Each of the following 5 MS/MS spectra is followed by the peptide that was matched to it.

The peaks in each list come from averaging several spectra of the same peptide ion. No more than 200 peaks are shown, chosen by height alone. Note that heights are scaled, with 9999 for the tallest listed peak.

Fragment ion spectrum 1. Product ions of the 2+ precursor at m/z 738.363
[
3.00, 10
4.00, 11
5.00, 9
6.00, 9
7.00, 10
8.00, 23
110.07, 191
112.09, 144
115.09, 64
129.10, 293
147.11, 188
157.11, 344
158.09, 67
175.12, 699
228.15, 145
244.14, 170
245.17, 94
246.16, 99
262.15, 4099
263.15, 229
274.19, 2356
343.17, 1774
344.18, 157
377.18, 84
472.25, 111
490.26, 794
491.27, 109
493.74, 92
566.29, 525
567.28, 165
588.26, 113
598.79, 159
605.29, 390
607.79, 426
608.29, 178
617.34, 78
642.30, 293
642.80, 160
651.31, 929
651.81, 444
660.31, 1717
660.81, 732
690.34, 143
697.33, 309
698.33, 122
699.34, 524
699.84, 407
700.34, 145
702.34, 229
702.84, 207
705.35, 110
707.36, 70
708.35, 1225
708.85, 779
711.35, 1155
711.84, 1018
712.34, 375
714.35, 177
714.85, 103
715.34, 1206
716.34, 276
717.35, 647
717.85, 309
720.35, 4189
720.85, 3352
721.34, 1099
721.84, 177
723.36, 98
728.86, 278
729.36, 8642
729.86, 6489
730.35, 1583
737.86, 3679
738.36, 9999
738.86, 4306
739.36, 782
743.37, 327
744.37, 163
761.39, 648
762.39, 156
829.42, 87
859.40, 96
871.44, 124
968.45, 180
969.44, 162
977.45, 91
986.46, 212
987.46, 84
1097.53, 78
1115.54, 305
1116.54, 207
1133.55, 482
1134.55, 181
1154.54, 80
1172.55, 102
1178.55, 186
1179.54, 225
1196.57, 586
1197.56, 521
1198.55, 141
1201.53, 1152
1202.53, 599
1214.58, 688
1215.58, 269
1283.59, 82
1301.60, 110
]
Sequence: RADGSLDRDLDSR, high, 99%
Formula: C57H98N22O24
Explained intensity: 67%
Bond coverage: 9 of 12
Stretches of unproven order: G4-D7
Fragment ions: 112.09: imm R-NH3; 157.11: y1-H2O; 158.09: y1-NH3; 175.12: y1; 228.15: b2; 244.14: y2-H2O; 262.15: y2; 263.15: y2 13C; 343.17: b3; 344.18: b3 13C; 377.18: y3; 472.25: y4-H2O; 490.26: y4; 491.27: y4 13C; 493.74: b9^2; 567.28: y10^2; 588.26: y5-NH3; 598.79: b11-H2O^2; 605.29: y5; 607.79: b11^2; 608.29: b11^2 13C; 642.30: b12-H2O^2; 642.80: b12-H2O^2 13C; 651.31: b12^2; 651.81: b12^2 13C; 660.31: y12^2; 660.81: y12^2 13C; 697.33: b7-H2O; 698.33: b7-H2O 13C; 715.34: b7; 716.34: b7 13C; 729.36: prec-H2O^2; 729.86: prec-H2O^2 13C; 730.35: prec-H2O^2 13C2; 738.36: prec^2; 738.86: prec^2 13C; 739.36: prec^2 13C2; 743.37: y6-H2O; 744.37: y6-NH3; 761.39: y6; 762.39: y6 13C; 859.40: y7-NH3; 871.44: b8; 968.45: b9-H2O; 969.44: b9-NH3; 986.46: b9; 987.46: b9 13C; 1115.54: y10-H2O; 1116.54: y10-H2O 13C; 1133.55: y10; 1134.55: y10 13C; 1196.57: b11-H2O; 1197.56: b11-H2O 13C; 1198.55: b11-H2O 13C2; 1214.58: b11; 1215.58: b11 13C; 1283.59: b12-H2O; 1301.60: b12

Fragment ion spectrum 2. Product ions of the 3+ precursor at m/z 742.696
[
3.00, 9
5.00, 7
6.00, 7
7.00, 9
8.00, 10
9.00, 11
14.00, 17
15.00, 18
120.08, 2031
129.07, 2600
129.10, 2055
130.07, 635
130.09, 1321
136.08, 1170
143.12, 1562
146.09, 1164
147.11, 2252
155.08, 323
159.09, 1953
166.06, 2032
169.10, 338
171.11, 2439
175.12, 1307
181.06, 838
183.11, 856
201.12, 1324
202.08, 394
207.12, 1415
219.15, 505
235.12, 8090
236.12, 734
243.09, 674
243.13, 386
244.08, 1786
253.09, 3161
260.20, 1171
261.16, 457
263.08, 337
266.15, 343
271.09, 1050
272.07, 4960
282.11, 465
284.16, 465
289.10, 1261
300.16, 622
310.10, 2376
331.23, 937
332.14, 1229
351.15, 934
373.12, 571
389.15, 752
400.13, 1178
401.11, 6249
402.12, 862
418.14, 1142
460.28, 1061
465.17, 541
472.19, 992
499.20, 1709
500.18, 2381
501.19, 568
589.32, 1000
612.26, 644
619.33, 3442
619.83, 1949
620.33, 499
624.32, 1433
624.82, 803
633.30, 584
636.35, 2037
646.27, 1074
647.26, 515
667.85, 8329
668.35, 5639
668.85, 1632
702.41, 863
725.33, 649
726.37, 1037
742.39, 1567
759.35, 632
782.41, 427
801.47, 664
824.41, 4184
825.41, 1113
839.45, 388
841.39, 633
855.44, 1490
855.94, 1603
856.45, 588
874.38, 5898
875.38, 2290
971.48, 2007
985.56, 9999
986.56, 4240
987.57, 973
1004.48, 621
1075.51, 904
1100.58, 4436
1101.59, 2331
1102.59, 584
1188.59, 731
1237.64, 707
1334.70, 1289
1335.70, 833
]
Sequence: QC(+57.02)EVFLDPHDPSVIEEALK, high, 99%
Formula: C98H152N24O33S
Explained intensity: 70%
Bond coverage: 14 of 18
Stretches of unproven order: Q1-C2, F5-D7, P11-S12
Fragment ions: 120.08: imm F; 129.10: y1-H2O; 130.09: y1-NH3; 147.11: y1; 207.12: internal-PH-CO; 235.12: internal-PH; 236.12: internal-PH 13C; 243.13: internal-IE; 253.09: internal-HD; 260.20: y2; 261.16: internal-FL; 266.15: internal-PSV-H2O; 271.09: b2-H2O; 272.07: b2-NH3; 284.16: internal-PSV; 289.10: b2; 331.23: y3; 389.15: internal-C(+57.02)EV; 400.13: b3-H2O; 401.11: b3-NH3; 402.12: b3-NH3 13C; 418.14: b3; 460.28: y4; 465.17: internal-DPHD; 499.20: b4-H2O; 500.18: b4-NH3; 501.19: b4-NH3 13C; 589.32: y5; 612.26: b10-H2O^2; 619.33: y11^2; 619.83: y11^2 13C; 620.33: y11^2 13C2; 633.30: internal-PHDPSV; 646.27: b5-H2O; 647.26: b5-H2O 13C; 667.85: y12^2; 668.35: y12^2 13C; 668.85: y12^2 13C2; 702.41: y6; 759.35: b6-H2O; 801.47: y7; 855.44: y15^2; 855.94: y15^2 13C; 856.45: y15^2 13C2; 874.38: b7-H2O; 875.38: b7-H2O 13C; 985.56: y9; 986.56: y9 13C; 987.57: y9 13C2; 1100.58: y10; 1101.59: y10 13C; 1102.59: y10 13C2; 1237.64: y11; 1334.70: y12; 1335.70: y12 13C

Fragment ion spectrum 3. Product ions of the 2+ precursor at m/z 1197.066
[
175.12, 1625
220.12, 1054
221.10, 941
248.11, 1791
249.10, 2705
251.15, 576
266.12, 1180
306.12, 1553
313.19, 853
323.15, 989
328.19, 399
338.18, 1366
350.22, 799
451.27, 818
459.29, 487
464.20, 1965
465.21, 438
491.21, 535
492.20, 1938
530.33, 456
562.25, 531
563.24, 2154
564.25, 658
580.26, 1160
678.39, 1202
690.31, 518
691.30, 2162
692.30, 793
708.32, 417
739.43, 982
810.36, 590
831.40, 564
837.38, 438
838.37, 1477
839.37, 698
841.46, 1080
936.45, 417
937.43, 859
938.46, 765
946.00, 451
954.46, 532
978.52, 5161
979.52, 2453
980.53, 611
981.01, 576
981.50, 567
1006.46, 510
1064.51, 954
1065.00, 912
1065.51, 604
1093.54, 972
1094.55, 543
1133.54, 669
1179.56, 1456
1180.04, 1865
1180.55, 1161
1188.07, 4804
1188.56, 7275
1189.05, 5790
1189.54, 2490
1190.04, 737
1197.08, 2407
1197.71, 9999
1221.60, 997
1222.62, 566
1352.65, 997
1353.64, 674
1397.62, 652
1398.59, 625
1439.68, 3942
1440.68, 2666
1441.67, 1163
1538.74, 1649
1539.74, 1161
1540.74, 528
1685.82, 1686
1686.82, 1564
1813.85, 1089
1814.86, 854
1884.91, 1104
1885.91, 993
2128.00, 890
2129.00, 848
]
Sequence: QHGWAQFVSMQDHYNLIYR, high, 99%
Formula: C109H153N31O29S
Explained intensity: 76%
Bond coverage: 16 of 18
Stretches of unproven order: Q1-H2, N15-L16
Fragment ions: 175.12: y1; 248.11: b2-H2O; 249.10: b2-NH3; 266.12: b2; 306.12: b3-NH3; 323.15: b3; 338.18: y2; 451.27: y3; 491.21: b4-H2O; 492.20: b4-NH3; 562.25: b5-H2O; 563.24: b5-NH3; 564.25: b5-NH3 13C; 580.26: b5; 678.39: y5; 690.31: b6-H2O; 691.30: b6-NH3; 692.30: b6-NH3 13C; 708.32: b6; 837.38: b7-H2O; 838.37: b7-NH3; 839.37: b7-NH3 13C; 841.46: y6; 936.45: b8-H2O; 937.43: b8-NH3; 954.46: b8; 978.52: y7; 979.52: y7 13C; 980.53: y7 13C2; 1064.51: y17^2; 1065.00: y17^2 13C; 1065.51: y17^2 13C2; 1093.54: y8; 1094.55: y8 13C; 1188.07: prec-H2O^2; 1188.56: prec-H2O^2 13C; 1189.05: prec-H2O^2 13C2; 1189.54: prec-H2O^2 13C3; 1197.08: prec^2; 1221.60: y9; 1222.62: y9 13C; 1352.65: y10; 1353.64: y10 13C; 1397.62: b12-H2O; 1398.59: b12-NH3; 1439.68: y11; 1440.68: y11 13C; 1441.67: y11 13C2; 1538.74: y12; 1539.74: y12 13C; 1540.74: y12 13C2; 1685.82: y13; 1686.82: y13 13C; 1813.85: y14; 1814.86: y14 13C; 1884.91: y15; 1885.91: y15 13C; 2128.00: y17; 2129.00: y17 13C

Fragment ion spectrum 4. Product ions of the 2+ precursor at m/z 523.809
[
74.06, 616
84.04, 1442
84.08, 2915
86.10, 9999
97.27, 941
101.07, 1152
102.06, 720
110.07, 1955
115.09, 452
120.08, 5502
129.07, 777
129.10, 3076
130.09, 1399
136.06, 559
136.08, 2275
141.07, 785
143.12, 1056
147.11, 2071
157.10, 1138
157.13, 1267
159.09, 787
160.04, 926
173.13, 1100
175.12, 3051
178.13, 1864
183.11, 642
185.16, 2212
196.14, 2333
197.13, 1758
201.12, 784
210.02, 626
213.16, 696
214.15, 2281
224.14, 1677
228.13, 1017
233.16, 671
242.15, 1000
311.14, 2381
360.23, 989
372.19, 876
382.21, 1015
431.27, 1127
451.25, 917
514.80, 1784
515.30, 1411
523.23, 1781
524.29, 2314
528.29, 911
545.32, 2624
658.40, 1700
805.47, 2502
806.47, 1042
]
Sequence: QLFLNAGKR, high, 99%
Formula: C47H79N15O12
Explained intensity: 53%
Bond coverage: 6 of 8
Stretches of unproven order: Q1-L2, G7-K8
Fragment ions: 84.04: imm Q-NH3; 84.08: imm K-NH3; 86.10: imm L/I; 101.07: a1; 120.08: imm F; 129.07: internal-AG; 175.12: y1; 214.15: a2; 224.14: b2-H2O; 228.13: internal-LN; 242.15: b2; 360.23: y3; 372.19: b3-NH3; 431.27: y4; 514.80: prec-H2O^2; 515.30: prec-H2O^2 13C; 528.29: y5-NH3; 545.32: y5; 658.40: y6; 805.47: y7; 806.47: y7 13C

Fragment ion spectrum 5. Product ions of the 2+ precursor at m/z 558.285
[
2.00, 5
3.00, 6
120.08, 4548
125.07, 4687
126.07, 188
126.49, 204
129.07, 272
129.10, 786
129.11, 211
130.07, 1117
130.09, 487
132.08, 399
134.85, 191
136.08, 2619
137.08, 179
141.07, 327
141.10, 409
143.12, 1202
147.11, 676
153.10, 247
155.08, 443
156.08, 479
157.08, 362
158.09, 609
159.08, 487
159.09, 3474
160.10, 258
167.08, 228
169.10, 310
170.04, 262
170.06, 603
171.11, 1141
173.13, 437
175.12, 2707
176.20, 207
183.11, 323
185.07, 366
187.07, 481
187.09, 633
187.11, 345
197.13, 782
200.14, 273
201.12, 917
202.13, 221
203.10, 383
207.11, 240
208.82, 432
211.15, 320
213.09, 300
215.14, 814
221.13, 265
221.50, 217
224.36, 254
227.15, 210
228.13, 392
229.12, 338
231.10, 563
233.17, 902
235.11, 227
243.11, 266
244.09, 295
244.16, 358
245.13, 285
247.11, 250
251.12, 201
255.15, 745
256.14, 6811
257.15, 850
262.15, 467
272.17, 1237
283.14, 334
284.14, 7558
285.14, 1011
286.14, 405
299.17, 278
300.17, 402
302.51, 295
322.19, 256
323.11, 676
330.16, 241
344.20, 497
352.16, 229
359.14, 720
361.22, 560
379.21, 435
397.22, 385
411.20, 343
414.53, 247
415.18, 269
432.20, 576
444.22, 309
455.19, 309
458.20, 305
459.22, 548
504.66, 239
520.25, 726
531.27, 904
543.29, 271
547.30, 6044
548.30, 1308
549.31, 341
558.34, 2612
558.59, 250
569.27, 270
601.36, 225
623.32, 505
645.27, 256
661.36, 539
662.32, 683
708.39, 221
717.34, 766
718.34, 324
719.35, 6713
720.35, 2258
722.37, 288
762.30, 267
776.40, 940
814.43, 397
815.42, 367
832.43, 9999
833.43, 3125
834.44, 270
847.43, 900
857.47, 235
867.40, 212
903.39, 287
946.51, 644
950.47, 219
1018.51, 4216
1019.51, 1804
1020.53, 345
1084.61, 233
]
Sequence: PWIGDWVSR, high, 99%
Formula: C53H74N14O13
Explained intensity: 58%
Bond coverage: 8 of 8
Stretches of unproven order: none
Fragment ions: 129.11: imm R; 143.12: internal-IG-CO; 158.09: y1-NH3; 159.09: imm W; 160.10: imm W 13C; 169.10: internal-VS-H2O; 171.11: internal-IG; 175.12: y1; 187.11: internal-VS; 245.13: y2-NH3; 256.14: a2; 257.15: a2 13C; 262.15: y2; 272.17: internal-WI-CO; 284.14: b2; 285.14: b2 13C; 286.14: internal-IGD; 300.17: internal-WI; 344.20: y3-NH3; 359.14: internal-GDW; 361.22: y3; 397.22: b3; 458.20: internal-GDWV; 547.30: y4; 548.30: y4 13C; 549.31: y4 13C2; 569.27: b5; 662.32: y5; 719.35: y6; 720.35: y6 13C; 832.43: y7; 833.43: y7 13C; 834.44: y7 13C2; 1018.51: y8; 1019.51: y8 13C; 1020.53: y8 13C2

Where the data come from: Organism: Escherichia coli. Which fragmentation method? HCD.